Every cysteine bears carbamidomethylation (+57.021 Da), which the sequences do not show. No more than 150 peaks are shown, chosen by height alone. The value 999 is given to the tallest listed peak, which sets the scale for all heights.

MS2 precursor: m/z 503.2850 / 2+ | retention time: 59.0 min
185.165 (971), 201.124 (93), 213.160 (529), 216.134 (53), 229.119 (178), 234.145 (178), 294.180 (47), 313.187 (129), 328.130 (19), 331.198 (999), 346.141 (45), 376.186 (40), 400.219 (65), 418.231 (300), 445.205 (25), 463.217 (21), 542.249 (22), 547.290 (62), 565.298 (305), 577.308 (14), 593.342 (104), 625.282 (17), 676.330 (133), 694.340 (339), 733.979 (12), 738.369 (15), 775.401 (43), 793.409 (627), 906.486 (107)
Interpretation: VLVEFSPSK (near certain, 99%)
Precursor mass error: +1.2 ppm
Share of listed intensity explained: 94%
Bond coverage: 7 of 8
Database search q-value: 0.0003
Stretches of unproven order: S8-K9
Annotation: 185.165 a(2) | 201.124 VE-CO internal | 213.160 b(2) | 216.134 y(2)-H2O | 229.119 VE internal | 234.145 y(2) | 313.187 y(3)-H2O | 331.198 y(3) | 376.186 VEF internal | 400.219 y(4)-H2O | 418.231 y(4) | 463.217 VEFS internal | 547.290 y(5)-H2O | 565.298 y(5) | 676.330 y(6)-H2O | 694.340 y(6) | 775.401 y(7)-H2O | 793.409 y(7) | 906.486 y(8)

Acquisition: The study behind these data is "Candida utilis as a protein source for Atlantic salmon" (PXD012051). Sample: Salmo salar. Sample details: material: blood plasma. Digestion protease: trypsin. The instrument was Q Exactive.